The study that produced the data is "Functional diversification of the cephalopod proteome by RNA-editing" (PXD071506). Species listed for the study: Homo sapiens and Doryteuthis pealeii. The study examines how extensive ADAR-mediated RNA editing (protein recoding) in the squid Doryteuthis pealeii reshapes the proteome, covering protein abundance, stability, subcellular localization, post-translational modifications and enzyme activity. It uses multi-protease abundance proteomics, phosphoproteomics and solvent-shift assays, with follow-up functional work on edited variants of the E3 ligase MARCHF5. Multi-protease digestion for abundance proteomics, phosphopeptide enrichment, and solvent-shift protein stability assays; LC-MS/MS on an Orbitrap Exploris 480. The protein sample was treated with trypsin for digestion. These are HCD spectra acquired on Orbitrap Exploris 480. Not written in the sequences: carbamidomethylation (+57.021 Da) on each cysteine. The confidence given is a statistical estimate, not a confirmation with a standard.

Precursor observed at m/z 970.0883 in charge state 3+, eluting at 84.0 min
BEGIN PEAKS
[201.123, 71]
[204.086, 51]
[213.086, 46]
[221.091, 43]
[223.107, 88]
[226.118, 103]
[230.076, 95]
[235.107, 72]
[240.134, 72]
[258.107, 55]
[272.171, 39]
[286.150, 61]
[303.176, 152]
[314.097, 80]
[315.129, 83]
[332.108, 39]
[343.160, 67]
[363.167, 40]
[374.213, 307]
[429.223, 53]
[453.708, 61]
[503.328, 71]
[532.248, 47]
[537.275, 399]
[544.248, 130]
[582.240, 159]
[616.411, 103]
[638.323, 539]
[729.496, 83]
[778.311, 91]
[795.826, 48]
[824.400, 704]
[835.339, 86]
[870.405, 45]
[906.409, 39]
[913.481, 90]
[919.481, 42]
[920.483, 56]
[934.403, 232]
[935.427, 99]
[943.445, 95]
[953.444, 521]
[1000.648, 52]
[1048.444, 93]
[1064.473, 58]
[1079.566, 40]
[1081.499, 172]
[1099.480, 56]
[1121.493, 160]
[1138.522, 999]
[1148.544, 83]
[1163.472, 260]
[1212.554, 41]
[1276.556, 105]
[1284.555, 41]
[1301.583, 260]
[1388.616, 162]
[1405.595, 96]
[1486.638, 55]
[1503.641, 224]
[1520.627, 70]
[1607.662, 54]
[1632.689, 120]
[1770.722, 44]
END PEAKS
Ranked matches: {"KNWDSM[+15.9949]GVNDLEDSYGQEWTYAQR": "secure"}
PTMs: oxidation on M6; Molecular formula: C125H178N34O45S; Monoisotopic mass: 2907.2406 Da; Error: +0.8 ppm; Protein match: Sodium/potassium-transporting ATPase subunit alpha (A4LAB2); Position in protein: 893-916; Precursor neutral mass: 2907.243 Da
Identified fragments:
221.091  int YG
226.118  b2-NH3
230.076  int ND
235.107  int YA
258.107  int QE
286.150  y2-NH3
303.176  y2
314.097  int EDS-H2O
315.129  int GQE
332.108  int EDS
343.160  int NDL
363.167  int YAQ
374.213  y3
429.223  b3
532.248  y8-H2O^2
537.275  y4
544.248  b4
582.240  b10^2
638.323  y5
778.311  b6
795.826  b14-NH3^2
824.400  y6
835.339  b7
870.405  b8-CH4SO
906.409  a8
934.403  b8
935.427  y7-H2O
953.444  y7
1048.444  b9
1064.473  y8-NH3
1081.499  y8
1099.480  b10-CH4SO
1121.493  y9-NH3
1138.522  y9
1163.472  b10
1212.554  b11-CH4SO
1276.556  b11
1284.555  y10-NH3
1301.583  y10
1388.616  y11
1405.595  b12
1503.641  y12
1520.627  b13
1607.662  b14
1632.689  y13
1770.722  b15